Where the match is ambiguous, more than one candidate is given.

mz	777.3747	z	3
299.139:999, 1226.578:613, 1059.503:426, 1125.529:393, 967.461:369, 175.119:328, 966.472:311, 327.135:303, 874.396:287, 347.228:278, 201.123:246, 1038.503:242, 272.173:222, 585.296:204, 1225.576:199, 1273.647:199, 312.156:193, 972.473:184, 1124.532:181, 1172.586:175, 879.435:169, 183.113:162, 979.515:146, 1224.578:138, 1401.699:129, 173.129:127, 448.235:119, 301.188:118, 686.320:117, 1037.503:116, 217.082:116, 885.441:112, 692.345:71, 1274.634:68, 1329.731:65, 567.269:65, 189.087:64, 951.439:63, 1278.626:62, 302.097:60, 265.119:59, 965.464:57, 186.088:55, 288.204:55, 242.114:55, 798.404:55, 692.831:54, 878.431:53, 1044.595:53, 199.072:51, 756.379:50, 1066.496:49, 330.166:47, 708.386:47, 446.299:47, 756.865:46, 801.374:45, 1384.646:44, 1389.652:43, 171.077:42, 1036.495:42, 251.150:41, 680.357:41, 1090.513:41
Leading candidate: ISEVDDAAQQTLSSSNVHC(cam)LR
Match confidence: 99%
Mods: carbamidomethylation on C19; Calculated mass: 2329.0968 Da; Precursor error: +2.3 ppm; Bonds covered: 15 of 20; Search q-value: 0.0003; Protein match: RecQ-mediated genome instability protein 1 (Rmi1, Q9D4G9); Protein positions: 412-432
Assignments:
299.139:999 unknown, 1226.578:613 unknown, 1059.503:426 y9, 1125.529:393 unknown, 967.461:369 unknown, 175.119:328 y1, 966.472:311 unknown, 327.135:303 unknown, 874.396:287 unknown, 347.228:278 unknown, 201.123:246 b2, 1038.503:242 unknown, 272.173:222 unknown, 585.296:204 y4, 1225.576:199 unknown, 1273.647:199 y11, 312.156:193 b3-H2O, 972.473:184 y8, 1124.532:181 unknown, 1172.586:175 y10, 879.435:169 unknown, 183.113:162 b2-H2O, 979.515:146 unknown, 1224.578:138 unknown, 1401.699:129 y12, 173.129:127 a2, 448.235:119 y3, 301.188:118 unknown, 686.320:117 unknown, 1037.503:116 unknown, 217.082:116 unknown, 885.441:112 y7, 692.345:71 y12-H2O++, 1274.634:68 unknown, 1329.731:65 unknown, 567.269:65 unknown, 189.087:64 unknown, 951.439:63 y17++, 1278.626:62 unknown, 302.097:60 internal DDA, 265.119:59 unknown, 965.464:57 unknown, 186.088:55 unknown, 288.204:55 y2, 242.114:55 unknown, 798.404:55 y6, 692.831:54 y12-NH3++, 878.431:53 unknown, 1044.595:53 unknown, 199.072:51 unknown, 756.379:50 y13-H2O++, 1066.496:49 unknown, 330.166:47 b3, 708.386:47 unknown, 446.299:47 unknown, 756.865:46 y13-NH3++, 801.374:45 b8, 1384.646:44 y12-NH3, 1389.652:43 unknown, 171.077:42 unknown, 1036.495:42 unknown, 251.150:41 unknown, 680.357:41 unknown, 1090.513:41 unknown
Likely co-fragmented peptide: YYTSASGDEMVSLK (2+), giving 327.135: b2; 347.228: y3; 446.299: y4; 878.431: y8; 965.464: y9; 1036.495: y10; 1224.578: y12

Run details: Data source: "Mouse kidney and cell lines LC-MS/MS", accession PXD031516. Species sampled: Mus musculus. Experimental condition: genotype: wild type. Digestion of the proteins employed trypsin. Precursor fragmentation: HCD.